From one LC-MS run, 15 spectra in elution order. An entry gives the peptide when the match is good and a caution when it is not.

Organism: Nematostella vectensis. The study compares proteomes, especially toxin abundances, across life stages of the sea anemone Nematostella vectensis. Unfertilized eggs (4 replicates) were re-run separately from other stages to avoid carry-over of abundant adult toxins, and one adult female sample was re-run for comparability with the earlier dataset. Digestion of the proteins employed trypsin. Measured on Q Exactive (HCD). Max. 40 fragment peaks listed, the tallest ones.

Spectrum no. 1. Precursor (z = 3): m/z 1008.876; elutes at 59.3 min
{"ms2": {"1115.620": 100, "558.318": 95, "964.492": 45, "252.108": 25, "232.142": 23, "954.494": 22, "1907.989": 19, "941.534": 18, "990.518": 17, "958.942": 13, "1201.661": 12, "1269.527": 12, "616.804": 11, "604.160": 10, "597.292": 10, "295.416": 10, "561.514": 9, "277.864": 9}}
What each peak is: none
Candidate sequences: unidentified
Observed mass: 3023.606 Da

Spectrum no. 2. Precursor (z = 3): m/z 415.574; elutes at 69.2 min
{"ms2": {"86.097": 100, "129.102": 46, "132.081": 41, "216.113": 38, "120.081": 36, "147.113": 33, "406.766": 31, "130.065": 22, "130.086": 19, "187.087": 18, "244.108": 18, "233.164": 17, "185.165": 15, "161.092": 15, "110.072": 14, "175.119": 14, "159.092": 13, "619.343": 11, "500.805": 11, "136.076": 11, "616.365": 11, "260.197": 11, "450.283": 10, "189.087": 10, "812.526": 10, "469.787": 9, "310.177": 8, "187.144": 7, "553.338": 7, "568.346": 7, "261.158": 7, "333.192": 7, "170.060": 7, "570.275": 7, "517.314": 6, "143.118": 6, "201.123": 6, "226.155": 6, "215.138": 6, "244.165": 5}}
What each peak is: immonium L/I 86.097 | y1-H2O 129.102 | y1-NH3 130.086 | y1 147.113 | immonium W 159.092 | internal TS-CO 161.092 | y3++ 187.144 | internal TS 189.087 | a2 216.113 | internal PK 226.155 | b2 244.108 | y2 260.197 | y7++ 406.766 | y8++ 450.283 | y9++ 500.805 | internal PKDVI 553.338 | y7 812.526
Candidate sequences: {"GWTSPKDVILK via the M+1 peak": "99%"}
Explained intensity: 57%; From protein: aconitate hydratase (NEMVEDRAFT_v1g179073, A7RKR4); Taxon: Nematostella vectensis; Observed mass: 1243.700 Da (M+1 peak)

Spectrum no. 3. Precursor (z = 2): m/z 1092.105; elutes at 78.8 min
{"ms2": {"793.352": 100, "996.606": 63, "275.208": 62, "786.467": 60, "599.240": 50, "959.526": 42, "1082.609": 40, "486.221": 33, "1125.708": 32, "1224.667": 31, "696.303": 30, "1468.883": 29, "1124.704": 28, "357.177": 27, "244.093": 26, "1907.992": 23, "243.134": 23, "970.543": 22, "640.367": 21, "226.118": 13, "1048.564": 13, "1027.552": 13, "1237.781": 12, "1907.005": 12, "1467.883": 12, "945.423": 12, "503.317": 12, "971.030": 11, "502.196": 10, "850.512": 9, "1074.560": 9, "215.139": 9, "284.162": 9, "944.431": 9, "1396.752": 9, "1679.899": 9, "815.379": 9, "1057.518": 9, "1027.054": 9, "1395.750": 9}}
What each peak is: a2 215.139 | b2 243.134 | internal EN 244.093 | y2 275.208 | internal PSV 284.162 | b3 357.177 | b4 486.221 | y4 503.317 | internal PSVIDK 640.367 | y7 786.467 | b7 815.379 | b8 944.431 | y9 996.606 | b9 1057.518 | parent-NH3++ 1082.609 | y10 1124.704 | y10 isotope 1125.708 | y11 1237.781 | b12 1395.750 | b12 isotope 1396.752 | y13 1467.883 | y13 isotope 1468.883 | b17 1907.005 | b17 isotope 1907.992
Candidate sequences: {"IENELDTEIKPIPSVIDKK via the M+2 peak": "99%"}
Explained intensity: 60%; From protein: RNA helicase (NEMVEDRAFT_v1g167719, A7S8H2); Taxon: Nematostella vectensis; Observed mass: 2182.195 Da (M+2 peak)

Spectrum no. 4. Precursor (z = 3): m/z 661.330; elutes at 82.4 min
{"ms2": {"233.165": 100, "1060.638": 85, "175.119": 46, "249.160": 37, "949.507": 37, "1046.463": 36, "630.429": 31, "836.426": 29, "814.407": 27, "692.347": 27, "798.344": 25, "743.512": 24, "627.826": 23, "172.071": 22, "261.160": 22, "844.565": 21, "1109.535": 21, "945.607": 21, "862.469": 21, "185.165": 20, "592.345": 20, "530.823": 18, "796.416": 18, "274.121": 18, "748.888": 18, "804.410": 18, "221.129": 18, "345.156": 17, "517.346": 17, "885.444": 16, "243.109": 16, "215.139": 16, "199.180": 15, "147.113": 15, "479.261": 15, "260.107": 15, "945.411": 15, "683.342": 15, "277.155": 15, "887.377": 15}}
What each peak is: y1 147.113 | b2 172.071 | y16++ 796.416
Candidate sequences: {"GNFADDSATTAAIEAASIKK via the M+1 peak": "30%", "GN(deam)FADDSATTAAIEAASIKK": "10%", "anything else": "60%"}
Observed mass: 1980.968 Da (M+1 peak)

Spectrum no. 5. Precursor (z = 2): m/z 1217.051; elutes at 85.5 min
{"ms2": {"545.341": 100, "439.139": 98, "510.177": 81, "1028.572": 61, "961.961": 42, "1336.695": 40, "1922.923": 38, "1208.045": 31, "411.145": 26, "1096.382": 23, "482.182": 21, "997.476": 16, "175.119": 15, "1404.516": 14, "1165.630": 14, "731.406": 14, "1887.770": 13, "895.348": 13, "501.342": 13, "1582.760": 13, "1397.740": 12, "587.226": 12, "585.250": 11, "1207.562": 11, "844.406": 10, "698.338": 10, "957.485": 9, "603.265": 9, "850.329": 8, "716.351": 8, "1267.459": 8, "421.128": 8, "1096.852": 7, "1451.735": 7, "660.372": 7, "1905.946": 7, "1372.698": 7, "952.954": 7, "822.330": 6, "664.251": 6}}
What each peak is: y1 175.119 | a4 411.145 | b4-H2O 421.128 | b4 439.139 | a5 482.182 | b5 510.177 | y5 545.341 | b7 664.251 | a8 822.330 | b8 850.329 | parent-H2O++ 1208.045
Candidate sequences: {"C(pyrocam)GTHAPGWMEGSHPTVAEGIVTR": "35%", "anything else": "65%"}
Observed mass: 2432.087 Da

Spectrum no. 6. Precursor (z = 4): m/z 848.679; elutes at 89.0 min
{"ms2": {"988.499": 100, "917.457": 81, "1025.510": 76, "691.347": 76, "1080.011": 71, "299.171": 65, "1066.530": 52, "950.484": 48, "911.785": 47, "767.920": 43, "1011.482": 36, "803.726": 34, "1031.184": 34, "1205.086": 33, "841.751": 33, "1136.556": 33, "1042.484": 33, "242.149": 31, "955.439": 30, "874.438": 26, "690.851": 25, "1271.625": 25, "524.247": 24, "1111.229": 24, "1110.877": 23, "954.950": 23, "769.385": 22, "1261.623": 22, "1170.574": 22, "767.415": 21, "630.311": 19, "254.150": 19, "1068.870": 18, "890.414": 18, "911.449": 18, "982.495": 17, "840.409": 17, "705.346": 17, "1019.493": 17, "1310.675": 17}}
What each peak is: internal LQ 242.149 | b3 299.171 | b5-NH3 524.247 | b7 769.385 | y20+++ 803.726 | y22+++ 874.438 | y15++ 890.414 | y23+++ 917.457 | y24+++ 950.484 | y16++ 954.950 | b18-H2O++ 982.495 | y25+++ 988.499 | y17++ 1011.482 | y26+++ 1031.184 | y8 1042.484 | y27+++ 1068.870 | y18++ 1080.011 | y19++ 1136.556 | y9 1170.574 | y20++ 1205.086 | y21++ 1261.623 | y10 1271.625
Candidate sequences: {"ANLQNVEVIHIHIEGNAEHTKEEYEGIFR via the M+2 peak": "99%"}
Explained intensity: 59%; From protein: Uncharacterized protein (NEMVEDRAFT_v1g237598, A7SYK6); Taxon: Nematostella vectensis; Observed mass: 3390.687 Da (M+2 peak)

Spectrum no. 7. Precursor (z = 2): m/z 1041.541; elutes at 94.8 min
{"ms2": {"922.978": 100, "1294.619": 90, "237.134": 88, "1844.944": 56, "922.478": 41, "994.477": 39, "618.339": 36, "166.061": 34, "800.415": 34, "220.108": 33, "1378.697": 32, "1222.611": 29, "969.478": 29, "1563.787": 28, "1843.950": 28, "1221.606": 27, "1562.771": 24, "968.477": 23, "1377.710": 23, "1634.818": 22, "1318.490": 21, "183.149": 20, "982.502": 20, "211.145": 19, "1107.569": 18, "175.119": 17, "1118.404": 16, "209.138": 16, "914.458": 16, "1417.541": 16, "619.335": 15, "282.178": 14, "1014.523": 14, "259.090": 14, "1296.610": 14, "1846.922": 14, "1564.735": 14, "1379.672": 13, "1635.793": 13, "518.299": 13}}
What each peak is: y1 175.119 | a2 209.138 | b2 237.134 | y5 618.339 | y18++ 922.478 | y18++ isotope 922.978 | y19-NH3++ 982.502 | y9 994.477 | y10 1107.569 | y11 1221.606 | y11 isotope 1222.611 | y15 1562.771 | y15 isotope 1563.787 | y18 1843.950 | y18 isotope 1844.944
Candidate sequences: {"VHPLAGQGVNLGFGDVAC(cam)LR via the M+2 peak": "90%"}
Explained intensity: 50%; From protein: Ubiquinone biosynthesis monooxygenase COQ6, mitochondrial (NEMVEDRAFT_v1g182839, A7RWT5); Taxon: Nematostella vectensis; Observed mass: 2081.067 Da (M+2 peak)

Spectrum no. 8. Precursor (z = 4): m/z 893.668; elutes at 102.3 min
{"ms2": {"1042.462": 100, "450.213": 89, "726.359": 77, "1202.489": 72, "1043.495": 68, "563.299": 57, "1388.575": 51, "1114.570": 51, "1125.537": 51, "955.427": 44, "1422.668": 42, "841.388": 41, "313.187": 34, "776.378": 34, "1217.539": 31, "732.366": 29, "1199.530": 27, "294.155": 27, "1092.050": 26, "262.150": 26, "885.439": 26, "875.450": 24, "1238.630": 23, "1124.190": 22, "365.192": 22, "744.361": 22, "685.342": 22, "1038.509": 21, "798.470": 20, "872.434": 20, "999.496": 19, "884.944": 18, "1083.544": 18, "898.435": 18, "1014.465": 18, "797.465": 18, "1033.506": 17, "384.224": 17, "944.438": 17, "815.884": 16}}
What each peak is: y2 262.150 | b10+++ 365.192 | y4 450.213 | y5 563.299 | y6 726.359 | y7 841.388 | b17++ 885.439 | y8 955.427 | b19++ 999.496 | y27+++ 1014.465 | y9 1042.462 | b21-H2O++ 1083.544 | y10 1202.489 | y11 1388.575
Candidate sequences: {"LAKAFPHAQEFSGAAN(deam)KDISVWC(cam)SNDYLGMSR": "40%", "LAKAFPHAQ(deam)EFSGAANKDISVWC(cam)SNDYLGMSR": "25%", "LAKAFPHAQEFSGAANKDISVWC(cam)SNDYLGMSR via the M+1 peak": "20%", "anything else": "15%"}
Observed mass: 3570.643 Da

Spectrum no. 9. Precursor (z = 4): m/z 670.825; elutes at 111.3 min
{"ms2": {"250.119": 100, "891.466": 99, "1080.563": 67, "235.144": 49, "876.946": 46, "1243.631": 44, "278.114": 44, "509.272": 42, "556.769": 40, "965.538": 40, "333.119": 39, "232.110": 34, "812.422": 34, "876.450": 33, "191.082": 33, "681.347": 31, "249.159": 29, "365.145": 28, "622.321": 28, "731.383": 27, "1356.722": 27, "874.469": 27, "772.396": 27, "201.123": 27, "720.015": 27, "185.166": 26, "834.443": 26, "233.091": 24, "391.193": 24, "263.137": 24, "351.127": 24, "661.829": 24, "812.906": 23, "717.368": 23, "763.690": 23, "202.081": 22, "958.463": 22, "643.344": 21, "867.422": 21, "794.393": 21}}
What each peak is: a2 250.119 | b2 278.114 | b3 391.193 | y9++ 556.769 | y12-NH3++ 661.829 | y19+++ 720.015 | y20+++ 763.690 | y7 958.463
Candidate sequences: {"NYIMFAIEKDDAGVGPDHMWTLR via the M+1 peak": "40%", "anything else": "60%"}
Observed mass: 2679.271 Da (M+1 peak)

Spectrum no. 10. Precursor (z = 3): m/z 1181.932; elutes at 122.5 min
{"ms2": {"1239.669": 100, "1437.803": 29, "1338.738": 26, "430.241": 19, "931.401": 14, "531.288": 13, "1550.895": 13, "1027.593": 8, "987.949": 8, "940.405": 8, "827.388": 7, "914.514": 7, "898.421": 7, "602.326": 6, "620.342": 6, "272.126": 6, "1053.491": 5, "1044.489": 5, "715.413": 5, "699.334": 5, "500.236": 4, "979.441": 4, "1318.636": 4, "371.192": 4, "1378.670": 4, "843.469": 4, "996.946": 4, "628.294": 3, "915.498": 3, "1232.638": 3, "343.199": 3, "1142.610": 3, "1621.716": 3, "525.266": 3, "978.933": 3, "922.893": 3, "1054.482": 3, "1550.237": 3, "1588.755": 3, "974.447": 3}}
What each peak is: b3 272.126 | a4 343.199 | b4 371.192 | y4 430.241 | b5 500.236 | internal PDIAQ 525.266 | y5 531.288 | y6 602.326 | y12++ 620.342 | b6 628.294 | b7 699.334 | y7 715.413 | b8 827.388 | y8 843.469 | b9 898.421 | y9 914.514 | b18-H2O++ 931.401 | b18++ 940.405 | b19-H2O++ 987.949 | b19++ 996.946 | y10 1027.593 | b20-H2O++ 1044.489 | b20++ 1053.491 | y11 1142.610 | y12 1239.669 | y13 1338.738 | y14 1437.803 | y15 1550.895
Candidate sequences: {"AEAVEQAQAGDKC(cam)DFTGTLIVVPDIAQLATPGTR via the M+1 peak": "99%"}
Explained intensity: 89%; From protein: DNA replication licensing factor MCM6 (NEMVEDRAFT_v1g192492, A7SQR1); Taxon: Nematostella vectensis; Observed mass: 3542.774 Da (M+1 peak)

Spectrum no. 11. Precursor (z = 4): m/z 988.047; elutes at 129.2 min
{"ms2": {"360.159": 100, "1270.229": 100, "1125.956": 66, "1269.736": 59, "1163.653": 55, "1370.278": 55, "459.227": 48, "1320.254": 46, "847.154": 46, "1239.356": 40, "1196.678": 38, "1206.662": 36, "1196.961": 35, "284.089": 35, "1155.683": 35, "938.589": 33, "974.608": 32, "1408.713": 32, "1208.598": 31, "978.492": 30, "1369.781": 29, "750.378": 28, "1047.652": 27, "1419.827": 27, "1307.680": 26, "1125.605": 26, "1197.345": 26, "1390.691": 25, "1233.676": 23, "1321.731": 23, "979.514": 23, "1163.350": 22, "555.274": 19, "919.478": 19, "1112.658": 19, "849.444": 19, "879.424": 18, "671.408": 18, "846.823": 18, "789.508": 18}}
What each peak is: b3 360.159 | b4 459.227 | b10++ 555.274 | y14++ 789.508 | y23+++ 846.823 | y23+++ isotope 847.154 | y17++ 938.589 | y19++ 1047.652 | y21++ 1155.683 | b11 1208.598 | b34+++ 1233.676 | y34+++ 1239.356 | y23++ 1269.736 | y23++ isotope 1270.229 | b12 1307.680 | y24++ 1320.254 | y25++ 1369.781 | y25++ isotope 1370.278 | b13-H2O 1390.691 | b13 1408.713
Candidate sequences: {"MVEVLAEEAHVVTPMSEFAGQIHAIVKQKLVLLSTK via the M+3 peak": "90%"}
Explained intensity: 58%; From protein: Vitellogenin (NEMVEDRAFT_v1g205229, A7S177); Taxon: Nematostella vectensis; Observed mass: 3948.159 Da (M+3 peak)

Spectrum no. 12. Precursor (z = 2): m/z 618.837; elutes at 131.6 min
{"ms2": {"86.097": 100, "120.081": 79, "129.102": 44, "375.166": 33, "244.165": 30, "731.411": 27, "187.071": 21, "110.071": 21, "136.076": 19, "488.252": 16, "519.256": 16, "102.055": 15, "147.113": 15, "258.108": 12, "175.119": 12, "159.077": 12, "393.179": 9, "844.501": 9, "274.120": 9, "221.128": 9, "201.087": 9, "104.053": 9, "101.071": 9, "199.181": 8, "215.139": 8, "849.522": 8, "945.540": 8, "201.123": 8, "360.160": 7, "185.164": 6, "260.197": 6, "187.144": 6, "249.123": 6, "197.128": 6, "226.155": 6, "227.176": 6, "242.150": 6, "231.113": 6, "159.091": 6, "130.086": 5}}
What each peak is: immonium L/I 86.097 | immonium M 104.053 | immonium F 120.081 | y1-H2O 129.102 | y1-NH3 130.086 | y1 147.113 | internal TI-CO 187.144 | internal TI-H2O 197.128 | internal II-CO 199.181 | internal TI 215.139 | internal FT-CO 221.128 | y2-H2O 226.155 | internal II 227.176 | internal FT-H2O 231.113 | y2 244.165 | internal FT 249.123 | b2-H2O 274.120 | b3-H2O 375.166 | b3 393.179 | b4-H2O 488.252 | y5 519.256 | y7 731.411 | y8 844.501 | y9 945.540
Candidate sequences: {"(carb)-TFTIIVGSMPK": "85%", "anything else": "15%"}
Explained intensity: 73%; From protein: Uncharacterized protein (NEMVEDRAFT_v1g236748, A7RYG0); Taxon: Nematostella vectensis; Observed mass: 1235.659 Da

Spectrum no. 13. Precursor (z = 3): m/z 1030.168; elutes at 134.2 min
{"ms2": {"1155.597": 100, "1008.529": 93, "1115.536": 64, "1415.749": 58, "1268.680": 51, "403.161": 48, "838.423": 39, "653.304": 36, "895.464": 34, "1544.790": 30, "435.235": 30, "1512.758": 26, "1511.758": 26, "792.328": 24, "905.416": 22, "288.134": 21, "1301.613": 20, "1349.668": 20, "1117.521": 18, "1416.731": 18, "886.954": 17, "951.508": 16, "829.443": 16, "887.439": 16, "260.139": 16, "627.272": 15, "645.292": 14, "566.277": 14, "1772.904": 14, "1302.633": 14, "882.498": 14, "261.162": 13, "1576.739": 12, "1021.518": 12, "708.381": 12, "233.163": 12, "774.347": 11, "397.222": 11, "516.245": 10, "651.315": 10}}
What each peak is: y9++ 651.315 | y5 792.328 | y6 905.416 | y8 1115.536 | y9 1301.613 | b24-H2O++ 1302.633 | y11 1511.758 | y11 isotope 1512.758 | b16 1576.739
Candidate sequences: {"LPHGAQGLEDGDLDGTPIWPLIYYC(cam)MR via the M+1 peak": "60%", "anything else": "40%"}
Observed mass: 3087.482 Da (M+1 peak)

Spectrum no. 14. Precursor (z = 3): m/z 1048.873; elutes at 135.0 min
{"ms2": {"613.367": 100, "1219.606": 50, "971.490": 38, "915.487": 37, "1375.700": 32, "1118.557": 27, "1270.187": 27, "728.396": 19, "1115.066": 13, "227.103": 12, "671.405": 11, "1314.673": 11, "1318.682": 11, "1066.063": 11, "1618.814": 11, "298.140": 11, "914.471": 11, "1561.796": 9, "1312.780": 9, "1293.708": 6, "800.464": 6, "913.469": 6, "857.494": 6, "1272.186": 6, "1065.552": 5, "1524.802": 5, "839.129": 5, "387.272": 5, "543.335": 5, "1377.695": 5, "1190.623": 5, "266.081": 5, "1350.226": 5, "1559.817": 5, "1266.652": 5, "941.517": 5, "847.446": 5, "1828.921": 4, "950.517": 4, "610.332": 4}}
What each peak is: internal PE 227.103 | y3 387.272 | b5 543.335 | internal PLGWGV 610.332 | y5 613.367 | y6 728.396 | b8 800.464 | y7 914.471 | b9 915.487 | y8 971.490 | b22++ 1115.066 | y9 1118.557 | y10 1219.606 | b13 1314.673 | y11 1318.682 | y12 1375.700 | b15 1524.802 | y13 1561.796 | y14 1618.814 | y16 1828.921
Candidate sequences: {"IMKGISAVDPSQSPLGWGVTFGWDPELVR via the M+2 peak": "99%"}
Explained intensity: 74%; Observed mass: 3143.597 Da (M+2 peak)

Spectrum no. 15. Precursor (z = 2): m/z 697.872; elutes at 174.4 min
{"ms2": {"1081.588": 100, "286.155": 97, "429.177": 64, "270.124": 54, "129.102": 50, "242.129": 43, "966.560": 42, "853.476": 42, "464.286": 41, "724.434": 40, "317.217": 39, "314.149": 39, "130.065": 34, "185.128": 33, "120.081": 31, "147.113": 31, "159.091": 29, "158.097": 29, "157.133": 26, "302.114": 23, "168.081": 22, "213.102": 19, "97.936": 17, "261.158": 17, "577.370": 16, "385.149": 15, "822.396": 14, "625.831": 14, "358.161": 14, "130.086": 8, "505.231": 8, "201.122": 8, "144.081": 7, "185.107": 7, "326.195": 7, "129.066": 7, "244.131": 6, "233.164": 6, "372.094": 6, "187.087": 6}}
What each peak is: immonium F 120.081 | y1-H2O 129.102 | y1-NH3 130.086 | y1 147.113 | immonium W 159.091 | internal FL-CO 233.164 | internal FL 261.158 | a2 286.155 | internal WD 302.114 | b2 314.149 | y3 317.217 | internal DLE 358.161 | b3 429.177 | y4 464.286 | internal DLEF 505.231 | y5 577.370 | y10-NH3++ 625.831 | y6 724.434 | y7 853.476 | y8 966.560 | y9 1081.588
Candidate sequences: {"(+26)-TWDLEFLFGIK": "75%", "anything else": "25%"}
Observed mass: 1393.729 Da